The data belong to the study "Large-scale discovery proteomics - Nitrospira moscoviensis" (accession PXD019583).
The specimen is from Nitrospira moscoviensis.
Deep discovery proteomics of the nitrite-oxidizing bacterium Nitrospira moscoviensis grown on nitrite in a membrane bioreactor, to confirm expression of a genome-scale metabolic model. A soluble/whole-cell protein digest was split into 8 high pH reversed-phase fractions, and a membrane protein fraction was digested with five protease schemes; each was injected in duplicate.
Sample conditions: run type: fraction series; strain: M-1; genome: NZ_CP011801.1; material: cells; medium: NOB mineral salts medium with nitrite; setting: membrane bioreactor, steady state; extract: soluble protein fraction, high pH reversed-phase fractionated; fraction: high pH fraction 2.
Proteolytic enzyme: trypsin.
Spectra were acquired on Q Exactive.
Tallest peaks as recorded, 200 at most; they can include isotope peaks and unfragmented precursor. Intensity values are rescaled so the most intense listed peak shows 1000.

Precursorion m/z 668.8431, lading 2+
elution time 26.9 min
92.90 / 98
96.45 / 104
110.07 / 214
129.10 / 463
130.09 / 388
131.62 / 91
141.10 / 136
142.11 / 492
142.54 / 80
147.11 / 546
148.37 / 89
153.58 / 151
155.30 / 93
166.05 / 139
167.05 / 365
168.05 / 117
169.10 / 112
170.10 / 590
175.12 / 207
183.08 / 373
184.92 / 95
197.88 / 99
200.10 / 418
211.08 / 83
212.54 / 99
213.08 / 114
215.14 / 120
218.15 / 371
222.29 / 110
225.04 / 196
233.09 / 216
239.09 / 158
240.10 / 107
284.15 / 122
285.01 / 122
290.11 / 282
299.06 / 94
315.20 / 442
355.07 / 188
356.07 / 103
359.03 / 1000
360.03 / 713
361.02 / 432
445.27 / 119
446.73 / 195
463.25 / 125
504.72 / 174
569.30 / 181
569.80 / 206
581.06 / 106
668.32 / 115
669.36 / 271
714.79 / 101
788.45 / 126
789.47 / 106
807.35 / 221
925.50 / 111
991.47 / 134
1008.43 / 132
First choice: AQPDHTIENIAK (99%)
Mods: none
Chemical formula: C57H93N17O20
Theoretical neutral mass: 1335.6783 Da
Precursor mass error: -5.0 ppm
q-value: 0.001
Organism: Nitrospira moscoviensis
Precursor neutral mass: 1335.672 Da
Residues the ladder does not order: A1-Q2, P3-D4, T6-E8, N9-I10
Interpreted peaks:
147.11: y1
129.10: y1-H2O
200.10: b2
130.09: y1-NH3
183.08: b2-NH3
218.15: y2
110.07: immonium H
569.80: y10^2 M+1
569.30: y10^2
788.45: y7
463.25: y8^2
445.27: y4
925.50: y8